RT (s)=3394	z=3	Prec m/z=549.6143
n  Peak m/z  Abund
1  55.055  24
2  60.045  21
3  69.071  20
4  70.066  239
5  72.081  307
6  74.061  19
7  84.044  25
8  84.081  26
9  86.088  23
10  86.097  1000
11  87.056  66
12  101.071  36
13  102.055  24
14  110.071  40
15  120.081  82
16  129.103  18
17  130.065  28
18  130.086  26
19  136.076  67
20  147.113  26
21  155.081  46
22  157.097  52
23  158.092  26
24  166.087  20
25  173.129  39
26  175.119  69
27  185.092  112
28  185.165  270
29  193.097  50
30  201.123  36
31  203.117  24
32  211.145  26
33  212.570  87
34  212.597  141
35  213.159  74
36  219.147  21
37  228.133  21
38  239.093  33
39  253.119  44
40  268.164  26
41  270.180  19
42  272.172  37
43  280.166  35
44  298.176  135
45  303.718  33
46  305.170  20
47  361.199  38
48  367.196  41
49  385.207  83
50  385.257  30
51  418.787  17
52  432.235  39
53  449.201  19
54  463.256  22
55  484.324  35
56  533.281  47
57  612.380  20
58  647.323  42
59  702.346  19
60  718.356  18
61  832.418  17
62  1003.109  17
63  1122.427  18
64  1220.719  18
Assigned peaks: 175.119 y1 +R, 361.199 y2 +W, 432.235 y3 +A, 533.281 y4 +T, 647.323 y5 +N, 718.356 y6 +A, 832.418 y7 +N, 213.159 b2 +VI, 270.180 b3 +G, 702.346 b7, 158.092 y1-NH3, 185.165 a2, 155.081 int(PG), 228.133 int(LN), 268.164 int(PGL), 449.201 int(IGYD), 70.066 Imm-P, 72.081 Imm-V, 74.061 Imm-T, 86.097 Imm-L/I, 87.056 Imm-N, 136.076 Imm-Y
Proposed peptide: VIGYDPGLNANTAWR, 98%
Calculated mass: 1645.8213 Da
Matched intensity: 60%
Backbone bonds with an ion: 10 of 14
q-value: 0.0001
Observed mass: 1645.821 Da
Residues whose order the peaks leave open: V1-I2, Y4-G7

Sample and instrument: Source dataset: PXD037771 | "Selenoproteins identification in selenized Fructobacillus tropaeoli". Source organism: Fructobacillus tropaeoli. Conditions of this sample: strain: CRL 2034; material: cell-free extract; medium: MRSf; time: 24 h growth; extract: size-exclusion chromatography selenium peak fraction, trypsin digest. The protein sample was treated with trypsin for digestion. Instrument: Q Exactive HF, HCD.